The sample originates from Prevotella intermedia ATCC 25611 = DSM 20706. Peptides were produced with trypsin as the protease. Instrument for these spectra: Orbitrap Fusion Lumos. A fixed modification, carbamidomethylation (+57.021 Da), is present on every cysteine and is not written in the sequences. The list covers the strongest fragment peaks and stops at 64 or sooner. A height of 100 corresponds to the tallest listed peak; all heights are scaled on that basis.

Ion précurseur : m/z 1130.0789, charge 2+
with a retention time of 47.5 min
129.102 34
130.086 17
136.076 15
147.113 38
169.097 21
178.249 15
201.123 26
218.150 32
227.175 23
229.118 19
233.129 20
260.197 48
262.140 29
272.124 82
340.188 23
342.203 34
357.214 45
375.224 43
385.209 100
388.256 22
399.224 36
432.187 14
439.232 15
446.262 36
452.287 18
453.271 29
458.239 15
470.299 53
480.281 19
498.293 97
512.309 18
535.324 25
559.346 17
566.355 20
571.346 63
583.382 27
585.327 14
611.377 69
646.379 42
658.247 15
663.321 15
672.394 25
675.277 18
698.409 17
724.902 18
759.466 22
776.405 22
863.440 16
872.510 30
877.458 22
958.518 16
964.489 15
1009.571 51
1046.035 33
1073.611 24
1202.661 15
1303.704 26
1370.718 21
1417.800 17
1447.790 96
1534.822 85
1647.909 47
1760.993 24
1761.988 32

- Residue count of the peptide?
  Residues: 21.

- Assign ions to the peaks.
  y1 +K at 147.113, y2 +L at 260.197, y3 +D at 375.224, y4 +A at 446.262, y5 +I at 559.346, y6 +S at 646.379, y7 +I at 759.466, y11 at 1202.661, y12 +T at 1303.704, y19²⁺ at 1046.035, b2 +PA at 169.097, y1-H2O at 129.102, y1-NH3 at 130.086, y3-H2O at 357.214, internal-PYGN at 432.187, internal-PYGNNE at 675.277, imm(Y) at 136.076

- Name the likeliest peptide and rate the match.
  - PAPYGNNELTETNVISIADLK - 0.99

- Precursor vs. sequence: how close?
  The m/z calculates to 1130.0788, so the error is +0.1 ppm.